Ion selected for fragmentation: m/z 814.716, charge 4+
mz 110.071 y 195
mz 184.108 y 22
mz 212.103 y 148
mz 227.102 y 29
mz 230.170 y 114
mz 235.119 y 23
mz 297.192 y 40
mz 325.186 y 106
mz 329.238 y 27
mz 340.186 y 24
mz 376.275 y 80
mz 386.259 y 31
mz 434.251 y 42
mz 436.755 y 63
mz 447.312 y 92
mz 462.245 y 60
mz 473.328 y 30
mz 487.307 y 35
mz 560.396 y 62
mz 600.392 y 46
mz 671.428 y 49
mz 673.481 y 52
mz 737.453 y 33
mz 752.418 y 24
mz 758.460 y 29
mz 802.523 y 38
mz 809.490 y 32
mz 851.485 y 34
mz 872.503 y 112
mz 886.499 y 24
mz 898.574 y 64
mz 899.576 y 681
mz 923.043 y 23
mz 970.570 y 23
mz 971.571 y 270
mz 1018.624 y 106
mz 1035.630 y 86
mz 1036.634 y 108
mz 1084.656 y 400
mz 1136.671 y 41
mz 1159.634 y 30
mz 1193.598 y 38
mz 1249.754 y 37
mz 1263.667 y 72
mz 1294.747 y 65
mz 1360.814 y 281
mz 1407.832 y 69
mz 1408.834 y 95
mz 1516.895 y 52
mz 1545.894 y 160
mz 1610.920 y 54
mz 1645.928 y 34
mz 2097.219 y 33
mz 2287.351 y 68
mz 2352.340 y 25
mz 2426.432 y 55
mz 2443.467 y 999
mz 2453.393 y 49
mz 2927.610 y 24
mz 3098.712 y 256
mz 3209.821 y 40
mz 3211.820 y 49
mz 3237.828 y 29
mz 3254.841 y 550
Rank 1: (+229.16)-VFSAYIK(+229.16)EVDEK(+229.16)PASTPWGSK(+229.16) (90%)
Mods: a TMT 6/10/11-plex tag on the N-terminus, a TMT 6/10/11-plex tag on K7, a TMT 6/10/11-plex tag on K12 and a TMT 6/10/11-plex tag on K21
Share of listed intensity explained: 8%
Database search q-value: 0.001
Protein: Actin-related protein 2/3 complex subunit 1A (ARPC1A, Q92747)
Organism: Homo sapiens
Order not shown by the fragments: F2-D10, P13-S15, P17-S20
Ion assignments:
mz 110.071 y 195 id ?
mz 184.108 y 22 id ?
mz 212.103 y 148 id ?
mz 227.102 y 29 id ?
mz 230.170 y 114 id intact tag
mz 235.119 y 23 id ?
mz 297.192 y 40 id ?
mz 325.186 y 106 id ?
mz 329.238 y 27 id b1
mz 340.186 y 24 id ?
mz 376.275 y 80 id y1
mz 386.259 y 31 id ?
mz 434.251 y 42 id ?
mz 436.755 y 63 id ?
mz 447.312 y 92 id ?
mz 462.245 y 60 id ?
mz 473.328 y 30 id ?
mz 487.307 y 35 id ?
mz 560.396 y 62 id ?
mz 600.392 y 46 id ?
mz 671.428 y 49 id ?
mz 673.481 y 52 id ?
mz 737.453 y 33 id ?
mz 752.418 y 24 id ?
mz 758.460 y 29 id ?
mz 802.523 y 38 id ?
mz 809.490 y 32 id ?
mz 851.485 y 34 id ?
mz 872.503 y 112 id ?
mz 886.499 y 24 id y6-H2O
mz 898.574 y 64 id ?
mz 899.576 y 681 id ?
mz 923.043 y 23 id ?
mz 970.570 y 23 id ?
mz 971.571 y 270 id ?
mz 1018.624 y 106 id ?
mz 1035.630 y 86 id ?
mz 1036.634 y 108 id ?
mz 1084.656 y 400 id ?
mz 1136.671 y 41 id ?
mz 1159.634 y 30 id y9
mz 1193.598 y 38 id ?
mz 1249.754 y 37 id ?
mz 1263.667 y 72 id ?
mz 1294.747 y 65 id ?
mz 1360.814 y 281 id ?
mz 1407.832 y 69 id ?
mz 1408.834 y 95 id ?
mz 1516.895 y 52 id y10
mz 1545.894 y 160 id ?
mz 1610.920 y 54 id b10
mz 1645.928 y 34 id y11
mz 2097.219 y 33 id b12
mz 2287.351 y 68 id ?
mz 2352.340 y 25 id b15
mz 2426.432 y 55 id ?
mz 2443.467 y 999 id ?
mz 2453.393 y 49 id b16
mz 2927.610 y 24 id y20
mz 3098.712 y 256 id ?
mz 3209.821 y 40 id ?
mz 3211.820 y 49 id ?
mz 3237.828 y 29 id ?
mz 3254.841 y 550 id ?

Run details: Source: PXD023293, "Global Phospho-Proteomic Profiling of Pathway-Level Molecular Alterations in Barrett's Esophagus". Source organism: Homo sapiens. Recorded for this sample: material: esophageal biopsy; multiplexed: Barrett's esophagus, paired adjacent normal and non-Barrett's control biopsies. Proteins were subjected to digestion with trypsin. Mass spectrometer: Q Exactive HF-X. Fragment m/z values are singly charged equivalents where a charge could be assigned, and as recorded otherwise.